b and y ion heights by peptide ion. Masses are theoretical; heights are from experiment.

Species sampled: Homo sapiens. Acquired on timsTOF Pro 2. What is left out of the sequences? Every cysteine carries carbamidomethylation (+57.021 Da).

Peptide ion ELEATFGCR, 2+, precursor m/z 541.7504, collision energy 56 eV
{175.1190, 73} y1; {243.1339, 30} b2; {335.1496, 100} y2; {372.1765, 47} b3; {392.1711, 56} y3; {539.2395, 57} y4; {544.2613, 23} b5; {640.2872, 39} y5
{711.3243, 20} y6; {840.3669, 74} y7

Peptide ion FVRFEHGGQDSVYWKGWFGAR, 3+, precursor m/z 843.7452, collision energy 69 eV
{403.2452, 31} b3; {450.2459, 21} y4; {529.7620, 100} b9^2; {630.7914, 55} b11^2; {679.3562, 52} b5; {680.3256, 57} b12^2; {693.3467, 71} y6; {821.4417, 22} y7
{930.4581, 43} b8; {1007.5210, 44} y8; {1170.5844, 48} y9; {1173.5436, 61} b10

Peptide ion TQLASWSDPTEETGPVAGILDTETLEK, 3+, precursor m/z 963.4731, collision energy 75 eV
{230.1135, 100} b2; {276.1554, 39} y2; {310.1685, 14} y5^2; {343.1976, 97} b3; {389.2395, 39} y3; {414.2347, 21} b4; {490.2871, 45} y4; {501.2668, 41} b5
{531.2899, 17} y9^2; {619.3297, 12} y5; {687.3461, 24} b6; {693.3798, 20} y13^2; {720.3774, 37} y6; {721.8905, 17} y14^2; {772.4143, 23} y15^2; {774.3781, 18} b7
{835.4044, 59} y7; {889.4050, 23} b8; {948.4884, 45} y8; {986.4578, 8} b9; {1000.5071, 16} y19^2; {1061.5725, 18} y9; {1087.5055, 18} b10; {1118.5940, 69} y10
{1189.6311, 51} y11; {1216.5481, 6} b11; {1288.6995, 10} y12; {1330.1528, 20} y25^2; {1345.5907, 11} b12; {1385.7522, 30} y13; {1442.7737, 23} y14; {1446.6383, 7} b13
{1503.6598, 17} b14; {1543.8214, 18} y15; {1600.7125, 5} b15; {1672.8640, 14} y16; {1699.7810, 11} b16; {1827.8396, 12} b18; {1902.9542, 3} y18

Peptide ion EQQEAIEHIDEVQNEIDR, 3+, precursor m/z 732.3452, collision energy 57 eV
{175.1190, 31} y1; {258.1085, 100} b2; {290.1459, 53} y2; {386.1670, 22} b3; {403.2299, 51} y3; {437.2249, 27} y7^2; {515.2096, 19} b4; {532.2725, 31} y4
{586.2467, 19} b5; {646.3155, 58} y5; {684.3311, 44} y11^2; {748.8524, 42} y12^2; {774.3741, 85} y6; {775.3601, 40} b13^2; {805.3945, 40} y13^2; {828.3734, 30} b7
{840.9130, 44} y14^2; {873.4424, 32} y7; {896.9028, 13} b15^2; {905.4343, 32} y15^2; {953.4449, 24} b16^2; {965.4323, 19} b8; {969.4636, 20} y16^2; {1002.4850, 32} y8
{1033.4929, 21} y17^2; {1117.5120, 42} y9; {1193.5433, 13} b10; {1230.5961, 34} y10; {1322.5859, 4} b11; {1367.6550, 18} y11; {1496.6976, 24} y12; {1609.7816, 4} y13
{1680.8187, 5} y14

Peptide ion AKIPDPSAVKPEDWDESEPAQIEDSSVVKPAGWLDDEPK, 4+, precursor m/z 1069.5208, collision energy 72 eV
{244.1656, 100} y2; {313.2234, 59} b3; {355.1976, 59} b7^2; {488.2351, 65} y4; {504.2979, 26} b10^2; {603.2620, 42} y5; {716.3461, 32} y6; {814.4199, 48} y15^2
{871.9334, 21} y16^2; {997.9707, 72} b18^2; {1030.4840, 29} y9; {1104.6411, 22} b11; {1127.5367, 24} y10; {1141.0709, 17} y21^2; {1255.6317, 28} y11; {1354.7002, 47} y12
{1453.7686, 16} y13; {1540.8005, 63} y14; {1627.8326, 35} y15

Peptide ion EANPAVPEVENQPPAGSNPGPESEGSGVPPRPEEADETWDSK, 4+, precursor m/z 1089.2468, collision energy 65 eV
{234.1448, 24} y2; {268.1292, 22} y4^2; {315.1299, 35} b3; {349.1718, 26} y3; {412.1827, 38} b4; {476.2064, 28} y8^2; {483.2198, 40} b5; {535.2511, 19} y4
{582.2882, 100} b6; {605.2490, 21} y10^2; {636.2988, 14} y5; {679.3409, 16} b7; {765.3414, 23} y6; {780.3522, 14} y13^2; {808.3835, 32} b8; {828.8787, 28} y14^2
{878.4128, 21} y15^2; {880.3683, 25} y7; {906.9236, 3} y16^2; {907.4520, 15} b9; {951.4054, 11} y8; {1036.4945, 25} b10; {1080.4480, 8} y9; {1086.9877, 16} y20^2
{1150.5375, 23} b11; {1151.5089, 12} y21^2; {1200.0353, 19} y22^2; {1209.4906, 15} y10; {1228.5460, 22} y23^2; {1277.0724, 32} y24^2; {1278.5961, 33} b12; {1334.0939, 14} y25^2
{1375.6488, 14} b13; {1377.6099, 27} y26^2; {1406.1206, 11} y27^2; {1441.6392, 11} y28^2; {1462.6445, 4} y12; {1490.1655, 25} y29^2; {1538.6920, 8} y30^2; {1543.7388, 6} b15
{1559.6973, 12} y13; {1573.2448, 11} b32^2; {1602.7212, 21} y31^2; {1656.7500, 7} y14; {1659.7427, 11} y32^2; {1687.7922, 13} b17; {1724.2640, 3} y33^2; {1801.8351, 20} b18

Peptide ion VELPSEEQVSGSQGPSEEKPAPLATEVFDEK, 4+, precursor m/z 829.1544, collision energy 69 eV
{229.1183, 85} b2; {276.1554, 51} y2; {319.1632, 15} y5^2; {342.2024, 22} b3; {391.1823, 100} y3; {434.2083, 15} y7^2; {439.2551, 29} b4; {526.2871, 21} b5
{538.2507, 44} y4; {574.7953, 29} y10^2; {610.3139, 14} y11^2; {637.3192, 41} y5; {655.3297, 46} b6; {658.8403, 18} y12^2; {722.8878, 24} y13^2; {766.3618, 58} y6
{784.3723, 69} b7; {787.4091, 13} y14^2; {851.9304, 13} y15^2; {867.4094, 47} y7; {895.4464, 23} y16^2; {912.4309, 38} b8; {938.4465, 23} y8; {943.9727, 44} y17^2
{972.4835, 37} y18^2; {999.4686, 9} b19^2; {1011.4993, 7} b9; {1036.5128, 18} y19^2; {1051.5306, 16} y9; {1080.0288, 13} y20^2; {1083.5134, 15} b21^2; {1098.5314, 5} b10
{1108.5396, 13} y21^2; {1148.5834, 27} y10; {1152.0555, 34} y22^2; {1155.5529, 7} b11; {1188.5819, 13} b23^2; {1201.5897, 15} y23^2; {1219.6205, 22} y11; {1242.5848, 3} b12
{1316.6732, 66} y12; {1427.6649, 5} b14; {1444.7682, 14} y13; {1573.8108, 12} y14; {1611.7496, 24} b16; {1702.8534, 10} y15; {1789.8855, 6} y16; {1886.9382, 3} y17

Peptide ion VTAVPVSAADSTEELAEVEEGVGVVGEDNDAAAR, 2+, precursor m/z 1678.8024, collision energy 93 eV
{272.1605, 32} b3; {371.2289, 48} b4; {388.2303, 42} y4; {468.2816, 69} b5; {567.3501, 48} b6; {617.3002, 27} y6; {654.3821, 32} b7; {732.3271, 100} y7
{796.4564, 26} b9; {918.3912, 37} y9; {1017.4596, 28} y10; {1116.5280, 29} y11; {1173.5494, 44} y12; {1228.6056, 36} b13; {1272.6179, 37} y13; {1329.6393, 23} y14
{1357.6482, 21} b14; {1458.6819, 21} y15; {1587.7245, 31} y16; {1670.8119, 32} b17; {1769.8804, 32} b18; {1815.8356, 34} y18; {1898.9230, 26} b19

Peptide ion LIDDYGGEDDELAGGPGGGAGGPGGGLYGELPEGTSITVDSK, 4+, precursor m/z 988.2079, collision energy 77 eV
{234.1448, 75} y2; {342.2024, 39} b3; {349.1718, 57} y3; {448.2402, 13} y4; {549.2878, 74} y5; {567.2878, 100} y11^2; {620.2926, 23} b5; {623.8299, 44} y12^2
{662.3719, 49} y6; {734.3356, 27} b7; {749.4039, 31} y7; {798.3936, 35} y15^2; {850.4517, 6} y8; {863.3781, 28} b8; {907.4731, 23} y9; {978.4051, 20} b9
{1036.5157, 15} y10; {1093.4320, 41} b10; {1133.5685, 44} y11; {1222.4746, 5} b11; {1246.6525, 20} y12; {1375.6951, 43} y13; {1406.5958, 5} b13; {1432.7166, 12} y14
{1463.6173, 20} b14; {1520.6387, 44} b15; {1859.7930, 5} b20; {1973.8359, 24} b22

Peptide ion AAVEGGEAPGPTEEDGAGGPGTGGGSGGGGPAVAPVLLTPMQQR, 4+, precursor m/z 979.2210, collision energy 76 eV
{371.1925, 20} b4; {428.2140, 33} b5; {485.2354, 29} b6; {614.2780, 23} b7; {659.3293, 100} y5; {685.3151, 32} b8; {760.3770, 30} y6; {873.4611, 16} y7
{986.5452, 39} y8; {1182.6664, 10} y10; {1253.7035, 36} y11; {1352.7719, 26} y12; {1410.6019, 23} b15; {1652.7035, 10} b19

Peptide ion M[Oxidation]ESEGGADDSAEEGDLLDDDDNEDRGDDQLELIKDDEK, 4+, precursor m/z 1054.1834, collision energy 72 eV
{276.1554, 81} y2; {277.0853, 100} b2; {364.1173, 69} b3; {391.1823, 56} y3; {493.1599, 77} b4; {506.2093, 59} y4; {550.1813, 56} b5; {607.2028, 46} b6
{634.3043, 81} y5; {678.2399, 35} b7; {747.3883, 65} y6; {793.2668, 44} b8; {860.4724, 54} y7; {908.2938, 65} b9; {989.5150, 49} y8; {995.3259, 48} b10
{1016.4769, 40} y17^2; {1066.3629, 8} b11; {1189.0173, 40} y20^2; {1195.4055, 19} b12; {1246.5308, 33} y21^2; {1303.0729, 57} y22^2; {1359.6149, 12} y23^2; {1381.4696, 8} b14
{1417.1283, 19} y24^2; {1445.6390, 25} y25^2; {1496.4966, 46} b15; {1510.1604, 19} y26^2; {1574.6816, 49} y27^2; {1677.6270, 19} b31^2; {1722.6647, 33} b17; {1768.7432, 31} y31^2

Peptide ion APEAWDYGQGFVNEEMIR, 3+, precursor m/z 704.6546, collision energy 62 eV
{169.0972, 2} b2; {175.1190, 31} y1; {288.2030, 12} y2; {298.1397, 69} b3; {369.1768, 34} b4; {419.2435, 32} y3; {548.2861, 36} y4; {555.2562, 17} b5
{640.3086, 24} y11^2; {670.2831, 36} b6; {677.3287, 32} y5; {791.3716, 100} y6; {833.3464, 26} b7; {890.3679, 16} b8; {890.4400, 64} y7; {1018.4265, 15} b9
{1037.5084, 12} y8; {1075.4480, 27} b10; {1094.5299, 28} y9; {1222.5164, 8} b11; {1222.5885, 7} y10; {1279.6100, 2} y11

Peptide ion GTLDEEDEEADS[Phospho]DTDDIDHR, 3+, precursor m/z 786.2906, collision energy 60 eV
{175.1190, 11} y1; {270.6481, 14} y4^2; {272.1605, 13} b3; {312.1779, 100} y2; {387.1874, 9} b4; {427.2048, 13} y3; {493.7123, 13} y8^2; {516.2300, 11} b5
{540.2889, 24} y4; {645.2726, 13} b6; {655.3158, 10} y5; {670.2435, 8} y11^2; {734.7648, 11} y12^2; {760.2996, 7} b7; {770.3428, 24} y6; {799.2861, 12} y13^2
{856.7996, 9} y14^2; {871.3904, 9} y7; {921.3209, 7} y15^2; {985.8422, 14} y16^2; {986.4174, 15} y8; {1018.3848, 2} b9; {1043.3557, 5} y17^2; {1099.8977, 11} y18^2
{1153.4158, 13} y9; {1268.4426, 7} y10; {1339.4797, 6} y11; {1468.5223, 5} y12; {1841.6345, 8} y15

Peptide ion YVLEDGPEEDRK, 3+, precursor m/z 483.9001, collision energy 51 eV
{263.1390, 29} b2; {303.2139, 100} y2; {376.2231, 54} b3; {387.1931, 48} y6^2; {415.7038, 55} y7^2; {418.2408, 30} y3; {505.2657, 26} b4; {537.7385, 42} y9^2
{547.2834, 84} y4; {676.3260, 41} y5; {677.3141, 42} b6; {773.3788, 35} y6; {774.3668, 36} b7; {830.4003, 61} y7; {945.4272, 79} y8; {1074.4698, 58} y9
{1187.5538, 23} y10